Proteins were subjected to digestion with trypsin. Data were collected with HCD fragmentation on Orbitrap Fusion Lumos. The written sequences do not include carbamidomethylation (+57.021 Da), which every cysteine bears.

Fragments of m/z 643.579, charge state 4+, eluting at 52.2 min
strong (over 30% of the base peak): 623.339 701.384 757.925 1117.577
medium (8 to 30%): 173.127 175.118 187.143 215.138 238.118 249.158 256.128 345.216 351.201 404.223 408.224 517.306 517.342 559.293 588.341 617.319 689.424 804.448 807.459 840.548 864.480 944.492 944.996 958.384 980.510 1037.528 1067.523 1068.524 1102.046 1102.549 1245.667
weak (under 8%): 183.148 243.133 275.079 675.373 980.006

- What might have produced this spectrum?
  GPTLEDACNVLGVKPTDDATTIKR
Chance of being right: 0.99

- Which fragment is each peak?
  175.118 = y1, 187.143 = int(TL-CO), 215.138 = int(TL), 238.118 = b3-H2O, 243.133 = int(LE), 256.128 = b3, 275.079 = int(CN), 345.216 = y6++, 351.201 = b4-H2O, 517.342 = y4, 559.293 = y10++, 623.339 = y11++, 689.424 = y6, 701.384 = y13++, 757.925 = y14++, 804.448 = y7, 807.459 = y15++, 864.480 = y16++, 944.492 = y17++, 944.996 = y17++ isotope, 958.384 = b9, 980.006 = y18++, 980.510 = y18++ isotope, 1037.528 = y19++, 1102.046 = y20++, 1102.549 = y20++ isotope, 1117.577 = y10, 1245.667 = y11